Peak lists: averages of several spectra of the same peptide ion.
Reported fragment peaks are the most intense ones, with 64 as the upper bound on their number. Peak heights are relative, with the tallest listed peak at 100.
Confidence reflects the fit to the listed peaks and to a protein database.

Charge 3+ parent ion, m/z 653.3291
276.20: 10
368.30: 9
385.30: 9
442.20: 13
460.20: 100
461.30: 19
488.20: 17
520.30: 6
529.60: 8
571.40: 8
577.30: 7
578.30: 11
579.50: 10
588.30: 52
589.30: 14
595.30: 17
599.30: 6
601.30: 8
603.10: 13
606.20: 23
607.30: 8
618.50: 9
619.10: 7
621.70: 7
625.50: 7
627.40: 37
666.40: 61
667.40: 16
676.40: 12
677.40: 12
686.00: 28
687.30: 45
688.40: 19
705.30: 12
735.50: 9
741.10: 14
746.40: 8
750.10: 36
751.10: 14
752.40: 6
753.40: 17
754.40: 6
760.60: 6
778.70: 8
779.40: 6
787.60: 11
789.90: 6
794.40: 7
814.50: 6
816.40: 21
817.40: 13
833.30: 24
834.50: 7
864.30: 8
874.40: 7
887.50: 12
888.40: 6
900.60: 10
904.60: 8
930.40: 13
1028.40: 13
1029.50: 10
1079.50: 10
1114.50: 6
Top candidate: QQQPLASFQNEVQPSTR (99%)
Modified residues: none
Molecular formula: C83H132N26O29
Monoisotopic mass: 1956.9654 Da
Source protein: Tryptophan biosynthesis protein TrpCF (trpC, P00909)
Peak annotations: y2 = 276.20 | b3 = 385.30 | y4 = 460.20 | y4 isotope = 461.30 | y9++ = 529.60 | b5-H2O = 577.30 | b5-NH3 = 578.30 | y5 = 588.30 | y5 isotope = 589.30 | b5 = 595.30 | b11-H2O++ = 627.40 | b6 = 666.40 | b6 isotope = 667.40 | b12++ = 686.00 | y6 = 687.30 | y6 isotope = 688.40 | b13++ = 750.10 | b7 = 753.40 | b7 isotope = 754.40 | y14++ = 787.60 | y7 = 816.40 | y7 isotope = 817.40 | y8 = 930.40 | b9 = 1028.40 | b9 isotope = 1029.50

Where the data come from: In terms of species, the sample is from Escherichia coli. The fragments were produced by CID. Fragment m/z values are accurate only to about 0.5.